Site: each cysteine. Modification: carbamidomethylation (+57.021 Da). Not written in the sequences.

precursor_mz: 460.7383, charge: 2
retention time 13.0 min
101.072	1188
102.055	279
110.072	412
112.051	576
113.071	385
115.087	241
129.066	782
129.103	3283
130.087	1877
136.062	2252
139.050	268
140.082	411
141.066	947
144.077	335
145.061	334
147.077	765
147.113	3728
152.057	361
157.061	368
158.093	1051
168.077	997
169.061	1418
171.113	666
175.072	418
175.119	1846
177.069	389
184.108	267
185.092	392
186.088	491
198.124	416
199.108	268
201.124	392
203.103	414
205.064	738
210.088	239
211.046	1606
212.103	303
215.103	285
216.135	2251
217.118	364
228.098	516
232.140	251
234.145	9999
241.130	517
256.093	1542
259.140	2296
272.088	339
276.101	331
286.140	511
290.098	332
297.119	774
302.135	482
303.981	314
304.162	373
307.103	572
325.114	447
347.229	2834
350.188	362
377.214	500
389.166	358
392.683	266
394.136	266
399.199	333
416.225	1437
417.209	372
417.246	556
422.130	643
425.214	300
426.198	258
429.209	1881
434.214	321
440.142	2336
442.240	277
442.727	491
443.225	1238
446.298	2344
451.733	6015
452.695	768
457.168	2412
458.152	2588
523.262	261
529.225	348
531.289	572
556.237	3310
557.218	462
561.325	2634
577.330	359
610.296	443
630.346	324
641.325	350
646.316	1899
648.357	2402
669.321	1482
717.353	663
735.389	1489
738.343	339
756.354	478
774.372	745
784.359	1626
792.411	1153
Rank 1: QGSSDVISK
Probability correct: 99%
Alternative assignments: nothing close
Molecular formula: C37H65N11O16; Monoisotopic mass: 919.4611 Da; Precursor mass error: +1.1 ppm; Matched intensity: 60%; Bond coverage: 8 of 8; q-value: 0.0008; Protein's organism: Mus musculus
Peak annotations: 101.07: a1, 129.10: y1-H2O, 130.09: y1-NH3, 145.06: internal GS, 147.08: internal SS-CO, 147.11: y1, 157.06: internal SS-H2O, 158.09: a2, 168.08: b2-H2O, 169.06: b2-NH3, 175.07: internal SS, 186.09: b2, 201.12: internal IS, 215.10: internal DV, 216.14: y2-H2O, 217.12: y2-NH3, 234.15: y2, 256.09: b3-NH3, 272.09: internal SSD-H2O, 290.10: internal SSD, 302.14: internal SDV, 347.23: y3, 389.17: internal SSDV, 446.30: y4, 451.73: precursor-H2O++, 457.17: b5-H2O, 458.15: b5-NH3, 556.24: b6-H2O, 557.22: b6-NH3, 561.33: y5, 630.35: y6-H2O, 648.36: y6, 669.32: b7-H2O, 735.39: y7, 756.35: b8-H2O, 792.41: y8

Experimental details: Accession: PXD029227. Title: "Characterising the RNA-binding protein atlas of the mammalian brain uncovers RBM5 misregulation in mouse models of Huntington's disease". Sampled organism(s): Mus musculus. Sample details: material: brain hemisphere dissociated cells; genotype: wild type (R6/2 littermate); treatment: UV cross-linked (254 nm); extract: oligo(dT) pull-down of RNA-bound peptides; method: Q Exactive HF, C18 nanoLC, DDA. The digesting enzyme was trypsin. Spectra were acquired by HCD fragmentation.